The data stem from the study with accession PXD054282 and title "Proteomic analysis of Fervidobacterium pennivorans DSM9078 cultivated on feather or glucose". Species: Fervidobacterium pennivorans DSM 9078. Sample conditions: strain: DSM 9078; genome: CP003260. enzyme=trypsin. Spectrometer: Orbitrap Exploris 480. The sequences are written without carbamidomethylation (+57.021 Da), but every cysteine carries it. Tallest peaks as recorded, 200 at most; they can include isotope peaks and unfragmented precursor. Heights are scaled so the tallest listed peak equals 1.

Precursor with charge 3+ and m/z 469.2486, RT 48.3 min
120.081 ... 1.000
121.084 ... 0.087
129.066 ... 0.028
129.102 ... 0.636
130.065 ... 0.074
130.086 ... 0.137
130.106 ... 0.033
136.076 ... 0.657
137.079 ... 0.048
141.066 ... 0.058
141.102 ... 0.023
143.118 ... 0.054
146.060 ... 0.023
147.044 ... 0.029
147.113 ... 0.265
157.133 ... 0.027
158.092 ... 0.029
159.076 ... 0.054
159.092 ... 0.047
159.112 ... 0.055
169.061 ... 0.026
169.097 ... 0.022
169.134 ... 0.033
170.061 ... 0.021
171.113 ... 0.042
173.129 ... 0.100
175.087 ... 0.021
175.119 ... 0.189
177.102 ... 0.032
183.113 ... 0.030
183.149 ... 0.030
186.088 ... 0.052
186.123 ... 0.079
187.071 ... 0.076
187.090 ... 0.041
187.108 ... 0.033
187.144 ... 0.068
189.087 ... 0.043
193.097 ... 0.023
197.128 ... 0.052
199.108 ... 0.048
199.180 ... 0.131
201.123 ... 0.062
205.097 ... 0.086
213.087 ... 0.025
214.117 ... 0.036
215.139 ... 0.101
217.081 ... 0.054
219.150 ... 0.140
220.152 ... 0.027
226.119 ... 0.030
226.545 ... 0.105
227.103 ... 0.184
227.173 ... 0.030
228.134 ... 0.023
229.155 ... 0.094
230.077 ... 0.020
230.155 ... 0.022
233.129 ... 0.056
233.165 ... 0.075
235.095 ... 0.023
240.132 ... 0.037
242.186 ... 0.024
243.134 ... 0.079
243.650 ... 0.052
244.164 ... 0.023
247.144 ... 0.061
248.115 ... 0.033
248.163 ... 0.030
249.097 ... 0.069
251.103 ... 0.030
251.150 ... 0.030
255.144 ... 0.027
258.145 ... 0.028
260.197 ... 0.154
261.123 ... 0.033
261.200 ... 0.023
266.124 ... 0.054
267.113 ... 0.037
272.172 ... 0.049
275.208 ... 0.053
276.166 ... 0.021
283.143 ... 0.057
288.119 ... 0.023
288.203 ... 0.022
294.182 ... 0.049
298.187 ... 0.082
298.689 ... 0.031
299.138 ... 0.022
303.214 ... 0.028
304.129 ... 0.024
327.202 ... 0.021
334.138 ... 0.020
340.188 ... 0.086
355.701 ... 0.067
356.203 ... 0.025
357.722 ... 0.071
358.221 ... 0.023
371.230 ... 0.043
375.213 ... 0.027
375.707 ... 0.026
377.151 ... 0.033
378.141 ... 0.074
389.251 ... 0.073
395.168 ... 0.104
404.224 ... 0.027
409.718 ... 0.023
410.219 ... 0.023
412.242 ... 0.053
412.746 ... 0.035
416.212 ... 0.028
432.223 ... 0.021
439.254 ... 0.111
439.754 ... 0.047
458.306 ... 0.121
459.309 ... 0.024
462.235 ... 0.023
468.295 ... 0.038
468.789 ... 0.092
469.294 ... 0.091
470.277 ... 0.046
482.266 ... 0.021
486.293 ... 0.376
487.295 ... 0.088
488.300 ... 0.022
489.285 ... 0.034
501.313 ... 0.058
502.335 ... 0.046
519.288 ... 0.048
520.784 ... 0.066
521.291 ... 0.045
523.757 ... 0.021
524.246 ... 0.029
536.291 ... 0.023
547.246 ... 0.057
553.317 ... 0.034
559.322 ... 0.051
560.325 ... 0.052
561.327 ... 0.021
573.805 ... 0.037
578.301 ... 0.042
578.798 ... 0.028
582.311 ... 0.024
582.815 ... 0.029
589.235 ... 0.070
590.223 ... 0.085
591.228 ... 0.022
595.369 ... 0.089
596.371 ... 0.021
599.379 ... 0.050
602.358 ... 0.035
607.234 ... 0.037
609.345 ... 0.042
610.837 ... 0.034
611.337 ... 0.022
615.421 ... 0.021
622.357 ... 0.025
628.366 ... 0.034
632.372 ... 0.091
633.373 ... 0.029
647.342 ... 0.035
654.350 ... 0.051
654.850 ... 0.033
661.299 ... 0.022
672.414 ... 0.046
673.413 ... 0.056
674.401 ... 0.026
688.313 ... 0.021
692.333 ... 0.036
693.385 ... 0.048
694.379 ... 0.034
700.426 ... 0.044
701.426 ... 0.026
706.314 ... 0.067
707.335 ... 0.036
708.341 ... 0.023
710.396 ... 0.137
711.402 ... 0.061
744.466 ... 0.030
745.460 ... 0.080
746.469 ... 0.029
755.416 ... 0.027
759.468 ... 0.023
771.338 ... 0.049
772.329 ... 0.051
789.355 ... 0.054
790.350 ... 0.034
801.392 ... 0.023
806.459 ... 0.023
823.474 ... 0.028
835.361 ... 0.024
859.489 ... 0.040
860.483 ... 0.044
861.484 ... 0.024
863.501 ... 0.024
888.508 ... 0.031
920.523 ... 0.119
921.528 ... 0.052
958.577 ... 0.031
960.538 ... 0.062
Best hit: QHEPDVTIPEIK (prob. 99%)
Modified residues: none; Formula: C62H100N16O21; Error: -0.7 ppm; Explained intensity: 22%; Bonds covered: 8 of 11; Protein match: S-adenosylmethionine synthase (metK, H9UAG0); Residues: 200-211; Species: Fervidobacterium pennivorans; Observed mass: 1404.724 Da; Termini: one end was not made by the enzyme; Stretches of unproven order: Q1-H2, P4-D5, P9-E10
Assigned peaks:
- 129.102: y1-H2O
- 130.086: y1-NH3
- 130.106: y1-H2O+i
- 147.113: y1
- 242.186: y2-H2O
- 243.650: y4(2+)
- 248.115: b2-H2O
- 249.097: b2-NH3
- 260.197: y2
- 261.200: y2+i
- 266.124: b2
- 304.129: b5(2+)
- 371.230: y3-H2O
- 378.141: b3-NH3
- 395.168: b3
- 486.293: y4
- 487.295: y4+i
- 488.300: y4+2i
- 589.235: b5-H2O
- 590.223: b5-NH3
- 591.228: b5-NH3+i
- 599.379: y5
- 700.426: y6
- 701.426: y6+i
- 706.314: b6
- 789.355: b7-H2O